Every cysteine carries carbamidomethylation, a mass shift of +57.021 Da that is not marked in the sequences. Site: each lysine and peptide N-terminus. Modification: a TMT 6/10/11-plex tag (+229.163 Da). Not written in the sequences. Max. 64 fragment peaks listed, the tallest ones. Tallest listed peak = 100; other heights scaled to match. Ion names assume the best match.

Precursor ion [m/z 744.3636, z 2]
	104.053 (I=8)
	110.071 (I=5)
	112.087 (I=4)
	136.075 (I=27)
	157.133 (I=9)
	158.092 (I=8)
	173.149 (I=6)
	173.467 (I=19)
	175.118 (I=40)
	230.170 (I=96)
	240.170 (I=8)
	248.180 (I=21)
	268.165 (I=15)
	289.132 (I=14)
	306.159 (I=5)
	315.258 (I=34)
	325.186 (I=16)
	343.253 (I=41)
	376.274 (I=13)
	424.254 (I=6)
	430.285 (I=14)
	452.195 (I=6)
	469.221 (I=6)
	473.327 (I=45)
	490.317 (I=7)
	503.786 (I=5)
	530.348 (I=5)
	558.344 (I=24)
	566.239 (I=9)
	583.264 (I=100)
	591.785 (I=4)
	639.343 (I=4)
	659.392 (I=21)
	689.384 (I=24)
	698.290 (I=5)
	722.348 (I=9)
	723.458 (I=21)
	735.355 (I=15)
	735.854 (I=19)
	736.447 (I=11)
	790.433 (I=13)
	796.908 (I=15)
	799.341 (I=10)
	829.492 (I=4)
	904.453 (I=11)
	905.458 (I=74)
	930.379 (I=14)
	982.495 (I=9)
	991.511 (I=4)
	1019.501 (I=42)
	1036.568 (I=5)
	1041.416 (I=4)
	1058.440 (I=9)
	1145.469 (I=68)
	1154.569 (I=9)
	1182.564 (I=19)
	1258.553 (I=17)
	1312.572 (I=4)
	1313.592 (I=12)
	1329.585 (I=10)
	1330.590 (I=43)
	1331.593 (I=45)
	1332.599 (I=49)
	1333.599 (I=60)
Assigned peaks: y(1) +R 175.118 | y(2) +M 306.159 | y(3) +Y 469.221 | y(4) +N 583.264 | y(5) +D 698.290 | y(6) +T 799.341 | y(7) +M 930.379 | y(8) +Q 1058.440 | y(9) +S 1145.469 | b(1) +I 343.253 | b(2) +S 430.285 | b(3) +Q 558.344 | b(4) +M 689.384 | b(5) +T 790.433 | b(6) +D 905.458 | b(7) +N 1019.501 | b(8) +Y 1182.564 | b(9) +M 1313.592 | y(1)-NH3 158.092 | y(2)-NH3 289.132 | y(3)-NH3 452.195 | y(4)-NH3 566.239 | y(8)-NH3 1041.416 | a(1) 315.258 | a(3) 530.348 | a(7) 991.511 | a(8) 1154.569 | p-H2O 2+ 735.355 | p-NH3 2+ 735.854 | imm. M 104.053 | imm. R-NH3 112.087 | imm. Y 136.075 | intact tag 230.170
What it could be:
  ISQMTDNYMR (confidence 0.99)
Modifications: only the fixed ones
Monoisotopic mass: 1486.7111 Da
Mass error: +1.0 ppm
Bond coverage: 9 of 9
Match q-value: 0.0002

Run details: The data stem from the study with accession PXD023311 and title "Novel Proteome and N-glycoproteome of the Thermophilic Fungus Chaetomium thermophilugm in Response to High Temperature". Species of origin: Thermochaetoides thermophila. Peptides were produced with trypsin as the protease. MS/MS on Q Exactive Plus, fragmentation by HCD.